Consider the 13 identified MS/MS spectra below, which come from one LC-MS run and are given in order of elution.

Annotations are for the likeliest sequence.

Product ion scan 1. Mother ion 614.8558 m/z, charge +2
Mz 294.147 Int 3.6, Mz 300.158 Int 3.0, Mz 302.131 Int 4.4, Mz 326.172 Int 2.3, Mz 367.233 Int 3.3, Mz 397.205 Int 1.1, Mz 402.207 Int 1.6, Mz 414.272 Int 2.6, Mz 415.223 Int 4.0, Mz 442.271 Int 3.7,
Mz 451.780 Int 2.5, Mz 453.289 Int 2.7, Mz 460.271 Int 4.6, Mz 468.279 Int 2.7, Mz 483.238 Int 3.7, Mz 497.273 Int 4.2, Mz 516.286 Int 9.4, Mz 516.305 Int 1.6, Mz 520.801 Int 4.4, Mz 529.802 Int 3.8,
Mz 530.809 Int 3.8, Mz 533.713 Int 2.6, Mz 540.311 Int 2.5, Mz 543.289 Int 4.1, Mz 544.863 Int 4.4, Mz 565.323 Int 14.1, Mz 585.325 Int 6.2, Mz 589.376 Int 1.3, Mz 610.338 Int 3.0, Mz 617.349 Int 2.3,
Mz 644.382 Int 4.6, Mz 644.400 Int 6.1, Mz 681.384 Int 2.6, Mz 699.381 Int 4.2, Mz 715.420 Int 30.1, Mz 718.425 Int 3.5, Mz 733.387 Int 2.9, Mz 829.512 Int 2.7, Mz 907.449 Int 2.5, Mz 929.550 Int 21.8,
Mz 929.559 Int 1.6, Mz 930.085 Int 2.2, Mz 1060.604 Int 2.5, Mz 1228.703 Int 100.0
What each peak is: 516.29: y5 | 644.38: y6 | 715.42: y7 | 929.55: y9 | 529.80: y10 2+ | 565.32: y11 2+ | 300.16: b3 | 585.33: b6 | 520.80: y10-H2O 2+ | 1228.70: prec | 414.27: internal TIAK
Proposed peptide: VAETIAKGGQVR (0.99)

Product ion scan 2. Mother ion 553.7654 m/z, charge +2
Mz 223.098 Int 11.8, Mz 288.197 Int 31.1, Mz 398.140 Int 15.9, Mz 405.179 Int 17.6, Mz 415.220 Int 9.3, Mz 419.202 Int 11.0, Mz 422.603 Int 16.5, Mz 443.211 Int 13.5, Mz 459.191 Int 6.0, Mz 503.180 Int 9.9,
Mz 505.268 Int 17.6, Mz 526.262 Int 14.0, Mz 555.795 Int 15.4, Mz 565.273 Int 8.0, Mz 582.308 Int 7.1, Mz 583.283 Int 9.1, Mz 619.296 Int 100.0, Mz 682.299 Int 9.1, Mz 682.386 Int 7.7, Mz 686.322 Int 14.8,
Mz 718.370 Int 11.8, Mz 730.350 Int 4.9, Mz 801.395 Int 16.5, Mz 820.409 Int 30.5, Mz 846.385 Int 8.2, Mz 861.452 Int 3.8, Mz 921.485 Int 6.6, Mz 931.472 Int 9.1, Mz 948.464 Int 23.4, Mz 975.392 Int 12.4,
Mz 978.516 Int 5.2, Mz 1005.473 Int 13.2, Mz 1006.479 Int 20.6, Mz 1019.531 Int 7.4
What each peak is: 619.30: y5 | 718.37: y6 | 948.46: y8 | 1005.47: y9 | 801.40: y7-H2O | 415.22: internal TVDV | 443.21: internal VDVE
Proposed peptide: TGETVDVEEK (0.90)

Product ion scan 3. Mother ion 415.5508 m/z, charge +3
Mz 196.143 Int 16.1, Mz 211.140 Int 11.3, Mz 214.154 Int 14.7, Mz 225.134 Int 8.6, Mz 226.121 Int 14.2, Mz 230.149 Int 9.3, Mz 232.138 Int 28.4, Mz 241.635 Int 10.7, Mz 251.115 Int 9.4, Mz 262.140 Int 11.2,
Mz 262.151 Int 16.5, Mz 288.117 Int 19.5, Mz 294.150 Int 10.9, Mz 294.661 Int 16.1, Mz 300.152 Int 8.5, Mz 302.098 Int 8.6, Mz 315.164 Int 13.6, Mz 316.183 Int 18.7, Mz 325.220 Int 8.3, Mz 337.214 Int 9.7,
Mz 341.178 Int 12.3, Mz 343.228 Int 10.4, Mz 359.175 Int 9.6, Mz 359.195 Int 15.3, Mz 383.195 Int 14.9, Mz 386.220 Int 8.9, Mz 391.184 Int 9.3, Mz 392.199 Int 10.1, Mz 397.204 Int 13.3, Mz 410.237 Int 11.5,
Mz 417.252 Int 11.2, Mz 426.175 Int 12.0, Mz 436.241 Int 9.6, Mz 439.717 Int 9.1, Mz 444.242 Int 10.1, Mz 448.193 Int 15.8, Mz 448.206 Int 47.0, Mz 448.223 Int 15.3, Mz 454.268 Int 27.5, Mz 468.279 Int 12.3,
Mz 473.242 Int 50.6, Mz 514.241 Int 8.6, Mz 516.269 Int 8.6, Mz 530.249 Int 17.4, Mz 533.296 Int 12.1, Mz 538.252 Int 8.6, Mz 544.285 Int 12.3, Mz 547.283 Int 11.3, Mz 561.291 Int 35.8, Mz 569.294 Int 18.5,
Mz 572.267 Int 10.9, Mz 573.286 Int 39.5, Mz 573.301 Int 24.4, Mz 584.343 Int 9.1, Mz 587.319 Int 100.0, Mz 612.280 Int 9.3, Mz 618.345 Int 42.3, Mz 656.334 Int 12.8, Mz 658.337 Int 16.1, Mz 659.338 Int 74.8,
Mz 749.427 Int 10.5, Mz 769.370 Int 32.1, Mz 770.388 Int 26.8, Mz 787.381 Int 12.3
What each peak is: 262.14: y2 | 391.18: y3 | 448.21: y4 | 561.29: y5 | 658.34: y6 | 787.38: y7 | 769.37: y7-H2O | 569.29: b5-H2O
Proposed peptide: DLTKEPLGEDK (0.99)

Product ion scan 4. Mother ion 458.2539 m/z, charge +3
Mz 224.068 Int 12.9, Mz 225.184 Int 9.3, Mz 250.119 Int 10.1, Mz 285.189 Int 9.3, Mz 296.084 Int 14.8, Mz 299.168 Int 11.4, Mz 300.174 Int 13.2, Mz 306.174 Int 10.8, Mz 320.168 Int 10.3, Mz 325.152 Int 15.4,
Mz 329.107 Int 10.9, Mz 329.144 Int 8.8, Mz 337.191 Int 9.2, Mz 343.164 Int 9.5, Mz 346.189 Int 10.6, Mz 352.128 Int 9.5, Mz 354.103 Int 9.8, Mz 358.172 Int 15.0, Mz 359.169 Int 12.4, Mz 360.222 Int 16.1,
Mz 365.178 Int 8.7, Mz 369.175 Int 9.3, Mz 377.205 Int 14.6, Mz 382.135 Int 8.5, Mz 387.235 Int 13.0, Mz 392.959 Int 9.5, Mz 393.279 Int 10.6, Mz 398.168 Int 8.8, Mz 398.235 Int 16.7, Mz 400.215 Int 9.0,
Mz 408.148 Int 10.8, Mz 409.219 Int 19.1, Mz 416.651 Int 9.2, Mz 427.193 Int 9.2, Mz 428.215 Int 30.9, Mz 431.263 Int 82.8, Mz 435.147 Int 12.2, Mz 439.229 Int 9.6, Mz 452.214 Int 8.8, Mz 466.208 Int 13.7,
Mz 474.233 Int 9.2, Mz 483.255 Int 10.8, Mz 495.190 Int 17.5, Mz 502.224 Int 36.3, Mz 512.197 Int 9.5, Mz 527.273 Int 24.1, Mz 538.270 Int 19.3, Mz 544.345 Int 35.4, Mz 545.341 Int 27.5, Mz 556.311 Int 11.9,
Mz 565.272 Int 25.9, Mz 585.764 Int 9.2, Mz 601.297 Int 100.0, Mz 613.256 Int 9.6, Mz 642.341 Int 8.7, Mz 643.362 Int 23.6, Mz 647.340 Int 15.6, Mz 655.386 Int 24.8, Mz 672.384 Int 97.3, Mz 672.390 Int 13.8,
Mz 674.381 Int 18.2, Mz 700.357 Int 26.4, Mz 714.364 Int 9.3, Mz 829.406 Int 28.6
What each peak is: 360.22: y3 | 431.26: y4 | 544.35: y5 | 337.19: y6 2+ | 285.19: b3 | 400.22: b4 | 601.30: b7 | 700.36: b8 | 829.41: b9 | 655.39: y6-H2O | 439.23: b5-H2O | 299.17: internal LAN | 358.17: internal KGDG | 398.24: internal LANV | 428.22: internal ELAN
Proposed peptide: VKGDGSGVELANVK (0.99)

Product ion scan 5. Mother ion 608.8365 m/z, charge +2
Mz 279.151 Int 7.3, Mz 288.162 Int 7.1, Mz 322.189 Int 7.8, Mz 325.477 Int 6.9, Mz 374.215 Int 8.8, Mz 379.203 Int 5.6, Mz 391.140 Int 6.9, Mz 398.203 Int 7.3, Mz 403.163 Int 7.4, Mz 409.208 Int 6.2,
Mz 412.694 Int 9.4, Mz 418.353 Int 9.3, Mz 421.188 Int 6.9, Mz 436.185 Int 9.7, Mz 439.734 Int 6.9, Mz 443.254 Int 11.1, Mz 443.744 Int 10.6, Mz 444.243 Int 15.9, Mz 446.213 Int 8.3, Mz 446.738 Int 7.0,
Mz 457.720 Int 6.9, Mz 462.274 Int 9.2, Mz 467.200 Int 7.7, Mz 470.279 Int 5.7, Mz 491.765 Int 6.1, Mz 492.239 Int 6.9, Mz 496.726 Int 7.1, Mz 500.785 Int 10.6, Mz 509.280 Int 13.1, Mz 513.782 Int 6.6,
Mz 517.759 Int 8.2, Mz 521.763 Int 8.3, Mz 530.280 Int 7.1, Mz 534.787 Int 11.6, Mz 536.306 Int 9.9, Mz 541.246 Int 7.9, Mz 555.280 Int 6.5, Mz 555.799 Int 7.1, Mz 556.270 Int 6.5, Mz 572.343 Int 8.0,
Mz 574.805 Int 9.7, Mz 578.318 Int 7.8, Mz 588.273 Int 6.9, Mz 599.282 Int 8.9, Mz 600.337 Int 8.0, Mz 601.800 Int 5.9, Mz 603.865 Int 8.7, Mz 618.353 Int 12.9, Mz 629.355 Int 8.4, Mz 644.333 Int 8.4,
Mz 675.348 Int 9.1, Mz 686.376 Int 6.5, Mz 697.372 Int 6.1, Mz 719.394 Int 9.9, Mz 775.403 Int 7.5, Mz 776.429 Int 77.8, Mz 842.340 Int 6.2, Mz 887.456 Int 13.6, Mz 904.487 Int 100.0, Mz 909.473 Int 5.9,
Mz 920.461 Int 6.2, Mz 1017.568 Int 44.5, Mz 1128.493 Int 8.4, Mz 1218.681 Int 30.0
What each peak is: 462.27: y4 | 618.35: y6 | 719.39: y7 | 776.43: y8 | 904.49: y9 | 1017.57: y10 | 509.28: y10 2+ | 600.34: y6-H2O | 887.46: y9-NH3 | 443.74: y9-H2O 2+
Proposed peptide: AQLQGTGVSVTR (0.99)

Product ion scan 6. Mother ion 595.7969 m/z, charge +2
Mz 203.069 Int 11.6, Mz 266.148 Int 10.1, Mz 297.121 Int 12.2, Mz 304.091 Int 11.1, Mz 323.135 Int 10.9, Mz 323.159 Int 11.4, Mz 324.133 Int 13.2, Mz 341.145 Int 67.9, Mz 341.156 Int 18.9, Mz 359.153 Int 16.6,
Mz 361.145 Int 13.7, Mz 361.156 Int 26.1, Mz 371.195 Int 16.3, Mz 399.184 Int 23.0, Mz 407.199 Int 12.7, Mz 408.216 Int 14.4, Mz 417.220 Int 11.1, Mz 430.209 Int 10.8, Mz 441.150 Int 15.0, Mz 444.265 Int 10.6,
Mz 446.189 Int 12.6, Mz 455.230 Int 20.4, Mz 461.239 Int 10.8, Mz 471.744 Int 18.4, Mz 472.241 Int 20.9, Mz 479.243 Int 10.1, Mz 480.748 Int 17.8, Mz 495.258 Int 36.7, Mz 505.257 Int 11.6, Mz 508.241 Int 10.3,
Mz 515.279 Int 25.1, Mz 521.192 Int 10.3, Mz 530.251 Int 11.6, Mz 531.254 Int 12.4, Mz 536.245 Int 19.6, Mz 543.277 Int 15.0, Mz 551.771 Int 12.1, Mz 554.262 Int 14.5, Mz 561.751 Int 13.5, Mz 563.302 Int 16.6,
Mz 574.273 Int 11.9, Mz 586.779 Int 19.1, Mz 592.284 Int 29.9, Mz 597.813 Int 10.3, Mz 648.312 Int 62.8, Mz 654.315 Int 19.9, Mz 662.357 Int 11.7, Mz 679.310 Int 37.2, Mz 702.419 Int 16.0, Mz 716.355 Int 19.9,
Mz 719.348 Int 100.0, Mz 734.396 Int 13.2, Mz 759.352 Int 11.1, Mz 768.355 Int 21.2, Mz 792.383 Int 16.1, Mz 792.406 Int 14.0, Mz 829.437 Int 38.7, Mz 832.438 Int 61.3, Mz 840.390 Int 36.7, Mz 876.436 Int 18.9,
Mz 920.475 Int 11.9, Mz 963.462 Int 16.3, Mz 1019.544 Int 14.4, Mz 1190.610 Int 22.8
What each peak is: 648.31: y5 | 719.35: y6 | 832.44: y7 | 480.75: y8 2+ | 359.15: b3 | 472.24: b4 | 543.28: b5 | 471.74: y8-H2O 2+ | 341.15: b3-H2O
Proposed peptide: ETQIALAC[Carbamidomethyl]ER (0.90)
Further peaks fit a co-eluting peptide: M[Oxidation]NVISNPGVDK [z=2] - 361.16: b3 | 515.28: y5 | 716.36: y7 | 829.44: y8

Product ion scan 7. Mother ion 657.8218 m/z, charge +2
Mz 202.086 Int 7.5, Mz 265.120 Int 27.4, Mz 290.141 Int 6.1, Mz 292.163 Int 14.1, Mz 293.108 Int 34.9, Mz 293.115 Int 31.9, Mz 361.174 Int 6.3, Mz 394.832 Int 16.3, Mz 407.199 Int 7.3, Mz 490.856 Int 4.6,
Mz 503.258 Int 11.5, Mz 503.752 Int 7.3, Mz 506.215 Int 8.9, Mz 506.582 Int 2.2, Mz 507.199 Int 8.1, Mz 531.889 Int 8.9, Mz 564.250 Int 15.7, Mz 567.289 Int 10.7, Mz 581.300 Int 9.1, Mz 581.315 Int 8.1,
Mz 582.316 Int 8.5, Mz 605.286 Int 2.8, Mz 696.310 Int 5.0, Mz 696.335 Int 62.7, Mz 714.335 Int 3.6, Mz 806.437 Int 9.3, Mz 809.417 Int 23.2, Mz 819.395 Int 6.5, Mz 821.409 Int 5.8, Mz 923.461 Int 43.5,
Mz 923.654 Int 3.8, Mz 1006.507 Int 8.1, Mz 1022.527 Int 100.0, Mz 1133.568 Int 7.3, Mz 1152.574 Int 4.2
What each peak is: 290.14: y2 | 581.30: y4 | 696.34: y5 | 809.42: y6 | 923.46: y7 | 1022.53: y8 | 293.12: b2 | 506.22: b4 | 503.26: y8-NH3 2+ | 1133.57: y9-H2O | 567.29: y9-H2O 2+ | 265.12: a2
Proposed peptide: YEVNIDYKDR (0.99)

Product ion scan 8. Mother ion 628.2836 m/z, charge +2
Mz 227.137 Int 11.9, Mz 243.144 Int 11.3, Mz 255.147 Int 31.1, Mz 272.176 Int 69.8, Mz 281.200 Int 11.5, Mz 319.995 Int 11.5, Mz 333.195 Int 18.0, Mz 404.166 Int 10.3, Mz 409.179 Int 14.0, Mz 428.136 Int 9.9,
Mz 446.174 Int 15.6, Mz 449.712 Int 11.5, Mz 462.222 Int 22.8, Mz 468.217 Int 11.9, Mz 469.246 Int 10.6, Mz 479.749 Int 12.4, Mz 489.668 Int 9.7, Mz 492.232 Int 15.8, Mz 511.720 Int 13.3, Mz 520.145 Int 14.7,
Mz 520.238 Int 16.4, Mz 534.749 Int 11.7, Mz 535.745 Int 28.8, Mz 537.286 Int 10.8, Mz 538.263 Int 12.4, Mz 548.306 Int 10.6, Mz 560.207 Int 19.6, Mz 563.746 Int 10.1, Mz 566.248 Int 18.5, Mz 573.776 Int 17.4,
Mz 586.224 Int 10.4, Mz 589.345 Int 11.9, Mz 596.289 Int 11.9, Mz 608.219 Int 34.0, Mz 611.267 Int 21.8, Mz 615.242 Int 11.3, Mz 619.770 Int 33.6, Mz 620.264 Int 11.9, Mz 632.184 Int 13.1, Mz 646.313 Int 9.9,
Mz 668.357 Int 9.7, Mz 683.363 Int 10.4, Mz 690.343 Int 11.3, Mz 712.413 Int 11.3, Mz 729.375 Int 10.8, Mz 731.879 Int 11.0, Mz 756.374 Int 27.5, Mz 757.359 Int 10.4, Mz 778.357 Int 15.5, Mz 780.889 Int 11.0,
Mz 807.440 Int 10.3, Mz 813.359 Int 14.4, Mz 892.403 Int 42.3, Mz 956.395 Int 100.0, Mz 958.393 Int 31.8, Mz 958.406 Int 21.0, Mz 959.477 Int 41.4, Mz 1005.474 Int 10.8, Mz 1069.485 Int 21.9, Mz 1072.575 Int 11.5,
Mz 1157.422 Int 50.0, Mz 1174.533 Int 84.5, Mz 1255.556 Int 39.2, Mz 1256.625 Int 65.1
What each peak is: 333.20: y2 | 956.40: y8 | 1069.49: y9 | 778.36: y6-CH4SO | 892.40: y8-CH4SO | 272.18: a2 | 596.29: prec-CH4SO 2+ | 619.77: prec-NH3 2+ | 1255.56: prec
Proposed peptide: WLGGM[Oxidation]M[Oxidation]TNWK (0.90)

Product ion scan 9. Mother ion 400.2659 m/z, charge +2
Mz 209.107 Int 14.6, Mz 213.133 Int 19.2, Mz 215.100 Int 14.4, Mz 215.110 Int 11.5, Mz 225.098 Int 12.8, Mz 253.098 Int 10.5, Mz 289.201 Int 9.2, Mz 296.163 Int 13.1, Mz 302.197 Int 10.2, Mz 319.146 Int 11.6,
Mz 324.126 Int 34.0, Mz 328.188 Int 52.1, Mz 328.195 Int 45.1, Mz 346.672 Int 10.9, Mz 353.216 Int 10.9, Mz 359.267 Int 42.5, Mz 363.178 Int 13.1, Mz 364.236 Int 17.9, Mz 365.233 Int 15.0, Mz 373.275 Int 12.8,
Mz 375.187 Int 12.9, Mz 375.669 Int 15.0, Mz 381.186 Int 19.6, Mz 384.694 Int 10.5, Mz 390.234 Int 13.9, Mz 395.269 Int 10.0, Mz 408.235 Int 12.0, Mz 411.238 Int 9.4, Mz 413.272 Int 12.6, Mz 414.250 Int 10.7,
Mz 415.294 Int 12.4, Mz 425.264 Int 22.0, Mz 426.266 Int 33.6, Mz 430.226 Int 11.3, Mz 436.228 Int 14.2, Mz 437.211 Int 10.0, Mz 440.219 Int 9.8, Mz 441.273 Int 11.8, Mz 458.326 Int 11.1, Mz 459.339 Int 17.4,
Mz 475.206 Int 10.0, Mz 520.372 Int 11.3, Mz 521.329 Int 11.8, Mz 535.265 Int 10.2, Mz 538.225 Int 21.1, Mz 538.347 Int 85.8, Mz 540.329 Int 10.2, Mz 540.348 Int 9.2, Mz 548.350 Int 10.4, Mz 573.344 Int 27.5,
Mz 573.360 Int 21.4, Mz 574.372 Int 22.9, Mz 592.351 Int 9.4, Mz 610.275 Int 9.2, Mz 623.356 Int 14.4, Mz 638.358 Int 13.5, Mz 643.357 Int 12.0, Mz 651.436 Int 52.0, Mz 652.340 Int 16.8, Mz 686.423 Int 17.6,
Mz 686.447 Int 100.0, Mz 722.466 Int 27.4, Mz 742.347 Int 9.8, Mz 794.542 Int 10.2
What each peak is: 359.27: y3 | 573.36: y5 | 686.45: y6 | 441.27: b4
Proposed peptide: ILDVLVK (0.90)
Further peaks fit a co-eluting peptide: TKDHAVDIALLHLR [z=4] - 425.26: y3 | 538.35: y4 | 651.44: y5 | 652.34: b6 | 722.47: y6

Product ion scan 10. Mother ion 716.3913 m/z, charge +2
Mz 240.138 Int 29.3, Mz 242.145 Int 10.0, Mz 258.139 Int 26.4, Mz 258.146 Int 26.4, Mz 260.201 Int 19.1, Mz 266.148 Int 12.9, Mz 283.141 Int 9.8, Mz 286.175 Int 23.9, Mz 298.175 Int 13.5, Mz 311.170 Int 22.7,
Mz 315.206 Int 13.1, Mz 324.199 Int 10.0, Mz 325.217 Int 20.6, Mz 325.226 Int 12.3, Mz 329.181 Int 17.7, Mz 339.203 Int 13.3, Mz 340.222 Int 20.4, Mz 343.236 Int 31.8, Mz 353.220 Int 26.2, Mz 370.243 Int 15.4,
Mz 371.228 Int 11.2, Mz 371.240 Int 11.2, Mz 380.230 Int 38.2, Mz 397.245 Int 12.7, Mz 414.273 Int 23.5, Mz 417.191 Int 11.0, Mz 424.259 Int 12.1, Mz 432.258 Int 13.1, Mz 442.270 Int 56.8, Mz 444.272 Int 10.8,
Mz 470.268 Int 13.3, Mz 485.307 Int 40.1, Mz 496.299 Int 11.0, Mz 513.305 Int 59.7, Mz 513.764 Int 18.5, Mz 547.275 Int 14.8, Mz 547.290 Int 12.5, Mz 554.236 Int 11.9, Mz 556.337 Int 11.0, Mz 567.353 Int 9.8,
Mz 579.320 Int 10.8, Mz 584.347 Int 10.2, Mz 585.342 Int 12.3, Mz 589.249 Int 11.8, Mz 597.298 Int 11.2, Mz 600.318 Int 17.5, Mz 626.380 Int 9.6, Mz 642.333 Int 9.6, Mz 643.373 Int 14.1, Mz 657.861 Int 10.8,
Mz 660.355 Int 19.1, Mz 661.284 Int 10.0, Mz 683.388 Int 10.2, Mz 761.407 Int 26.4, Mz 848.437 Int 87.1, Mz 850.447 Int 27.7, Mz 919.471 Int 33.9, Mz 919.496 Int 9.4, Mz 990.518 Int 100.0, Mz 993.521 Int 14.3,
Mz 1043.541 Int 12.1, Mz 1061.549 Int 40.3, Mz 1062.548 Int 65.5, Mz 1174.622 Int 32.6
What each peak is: 260.20: y2 | 547.28: y5 | 660.36: y6 | 761.41: y7 | 848.44: y8 | 919.47: y9 | 990.52: y10 | 1061.55: y11 | 1174.62: y12 | 258.15: b3 | 371.23: b4 | 442.27: b5 | 513.31: b6 | 584.35: b7 | 642.33: y6-H2O | 1043.54: y11-H2O | 240.14: b3-H2O | 353.22: b4-H2O | 424.26: b5-H2O | 343.24: a4 | 414.27: a5 | 485.31: a6 | 286.18: internal TLA
Proposed peptide: GVTLAAASTLDGDLK (0.99)

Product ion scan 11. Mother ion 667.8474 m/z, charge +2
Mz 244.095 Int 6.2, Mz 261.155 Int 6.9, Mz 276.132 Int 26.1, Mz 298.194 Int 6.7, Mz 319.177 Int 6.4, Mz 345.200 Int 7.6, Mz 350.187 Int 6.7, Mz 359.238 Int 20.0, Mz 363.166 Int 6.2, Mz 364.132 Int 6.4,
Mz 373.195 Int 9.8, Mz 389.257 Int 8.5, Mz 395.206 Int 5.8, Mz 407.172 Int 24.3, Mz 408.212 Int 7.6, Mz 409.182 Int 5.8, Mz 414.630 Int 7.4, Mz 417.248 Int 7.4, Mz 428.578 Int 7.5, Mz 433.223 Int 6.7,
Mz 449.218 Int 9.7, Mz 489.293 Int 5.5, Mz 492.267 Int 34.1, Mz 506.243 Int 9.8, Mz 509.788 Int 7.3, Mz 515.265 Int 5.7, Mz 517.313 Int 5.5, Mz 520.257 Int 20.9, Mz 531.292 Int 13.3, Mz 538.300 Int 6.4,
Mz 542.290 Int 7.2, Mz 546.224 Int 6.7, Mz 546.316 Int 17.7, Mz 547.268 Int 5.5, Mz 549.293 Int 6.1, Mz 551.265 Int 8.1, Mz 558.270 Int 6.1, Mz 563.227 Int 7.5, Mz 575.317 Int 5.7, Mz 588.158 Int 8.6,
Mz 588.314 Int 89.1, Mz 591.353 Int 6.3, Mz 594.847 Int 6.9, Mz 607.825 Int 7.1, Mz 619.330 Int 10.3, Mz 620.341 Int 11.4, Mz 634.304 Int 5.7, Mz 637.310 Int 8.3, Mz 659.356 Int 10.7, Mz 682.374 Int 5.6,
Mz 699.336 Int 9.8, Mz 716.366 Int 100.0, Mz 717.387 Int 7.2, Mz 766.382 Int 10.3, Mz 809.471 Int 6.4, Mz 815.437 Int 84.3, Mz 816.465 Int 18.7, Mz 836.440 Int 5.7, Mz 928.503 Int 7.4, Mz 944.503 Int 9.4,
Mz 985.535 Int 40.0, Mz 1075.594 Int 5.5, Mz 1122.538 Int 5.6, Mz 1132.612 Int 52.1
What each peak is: 359.24: y3 | 531.29: y5 | 588.31: y6 | 716.37: y7 | 815.44: y8 | 928.50: y9 | 985.54: y10 | 1132.61: y11 | 407.17: b4 | 520.26: b5 | 619.33: b6 | 699.34: y7-NH3 | 417.25: internal FGIV | 449.22: internal MFGI
Proposed peptide: AMFGIVQGGDIAR (0.99)

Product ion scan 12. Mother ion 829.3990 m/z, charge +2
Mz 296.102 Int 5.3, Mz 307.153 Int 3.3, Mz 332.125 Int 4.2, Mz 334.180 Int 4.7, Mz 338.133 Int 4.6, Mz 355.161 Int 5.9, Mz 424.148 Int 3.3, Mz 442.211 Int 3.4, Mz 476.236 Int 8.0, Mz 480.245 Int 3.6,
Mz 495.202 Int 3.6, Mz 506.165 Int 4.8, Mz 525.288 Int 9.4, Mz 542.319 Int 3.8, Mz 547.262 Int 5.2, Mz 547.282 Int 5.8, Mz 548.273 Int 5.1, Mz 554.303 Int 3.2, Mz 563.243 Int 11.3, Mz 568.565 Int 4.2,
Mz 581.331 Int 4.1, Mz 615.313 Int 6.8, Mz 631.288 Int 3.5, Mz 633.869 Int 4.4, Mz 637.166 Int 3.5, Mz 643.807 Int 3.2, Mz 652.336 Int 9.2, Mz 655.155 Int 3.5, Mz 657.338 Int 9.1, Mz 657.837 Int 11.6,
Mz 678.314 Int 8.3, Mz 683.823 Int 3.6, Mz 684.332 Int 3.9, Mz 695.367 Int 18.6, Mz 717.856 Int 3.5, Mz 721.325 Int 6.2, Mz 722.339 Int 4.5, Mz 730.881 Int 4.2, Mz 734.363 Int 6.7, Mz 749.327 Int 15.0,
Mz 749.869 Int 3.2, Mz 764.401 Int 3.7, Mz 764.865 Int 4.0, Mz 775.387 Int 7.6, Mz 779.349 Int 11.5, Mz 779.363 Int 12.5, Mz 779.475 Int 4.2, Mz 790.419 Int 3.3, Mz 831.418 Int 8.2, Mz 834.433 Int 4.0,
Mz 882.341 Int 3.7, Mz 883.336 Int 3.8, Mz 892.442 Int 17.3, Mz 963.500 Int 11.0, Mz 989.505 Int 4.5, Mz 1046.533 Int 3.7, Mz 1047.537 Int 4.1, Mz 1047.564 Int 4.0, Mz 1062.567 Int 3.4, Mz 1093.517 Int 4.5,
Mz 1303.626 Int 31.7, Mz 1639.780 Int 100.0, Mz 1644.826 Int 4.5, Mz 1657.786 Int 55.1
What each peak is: 476.24: y4 | 547.28: y5 | 678.31: y6 | 779.36: y7 | 892.44: y8 | 1303.63: y11 | 355.16: b3 | 643.81: y11-NH3 2+ | 338.13: b3-NH3 | 563.24: b5-NH3 | 749.33: b6-NH3 | 1093.52: b9-H2O | 1657.79: prec
Proposed peptide: QPEPQWLTMAEAEK (0.90)

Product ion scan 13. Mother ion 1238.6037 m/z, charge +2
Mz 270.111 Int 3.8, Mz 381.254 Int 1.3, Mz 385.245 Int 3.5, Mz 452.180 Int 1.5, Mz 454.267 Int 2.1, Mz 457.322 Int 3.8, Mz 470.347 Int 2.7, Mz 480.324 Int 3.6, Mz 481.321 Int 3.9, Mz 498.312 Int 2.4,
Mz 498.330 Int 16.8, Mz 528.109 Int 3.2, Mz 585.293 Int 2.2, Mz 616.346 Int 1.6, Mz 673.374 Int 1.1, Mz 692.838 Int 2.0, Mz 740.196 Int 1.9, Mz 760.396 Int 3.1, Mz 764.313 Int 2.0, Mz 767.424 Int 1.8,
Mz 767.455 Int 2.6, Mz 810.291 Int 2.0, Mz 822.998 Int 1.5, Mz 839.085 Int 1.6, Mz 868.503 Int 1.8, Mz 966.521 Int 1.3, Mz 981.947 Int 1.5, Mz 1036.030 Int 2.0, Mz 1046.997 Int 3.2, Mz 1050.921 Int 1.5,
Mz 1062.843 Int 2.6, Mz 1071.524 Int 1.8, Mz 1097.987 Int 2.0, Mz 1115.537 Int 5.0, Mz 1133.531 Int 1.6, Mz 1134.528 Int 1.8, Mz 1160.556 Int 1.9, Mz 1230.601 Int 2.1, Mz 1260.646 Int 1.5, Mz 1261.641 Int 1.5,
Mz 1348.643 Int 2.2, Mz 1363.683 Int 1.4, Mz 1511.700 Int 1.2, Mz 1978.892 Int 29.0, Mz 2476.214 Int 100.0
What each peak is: 616.35: y5 | 673.37: y6 | 760.40: y7 | 1115.54: y10 | 1978.89: y18 | 385.25: b4 | 498.33: b5 | 767.42: b8 | 966.52: b10 | 1260.65: b12 | 480.32: b5-H2O | 2476.21: prec | 270.11: internal PGD | 1261.64: b12 isotope
Proposed peptide: VLATIPGDQAYMTPEESGC[Carbamidomethyl]PLVK (0.90)

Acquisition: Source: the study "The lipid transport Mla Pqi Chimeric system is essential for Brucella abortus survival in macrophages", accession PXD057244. Source organism: Brucella abortus. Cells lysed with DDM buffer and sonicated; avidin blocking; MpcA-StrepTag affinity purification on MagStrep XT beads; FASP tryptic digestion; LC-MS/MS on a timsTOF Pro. Sample conditions: material: cell lysate; extract: Strep-tag affinity pull-down of MpcA (MagStrep XT beads). Peptides were produced with trypsin as the protease. The instrument used was timsTOF Pro.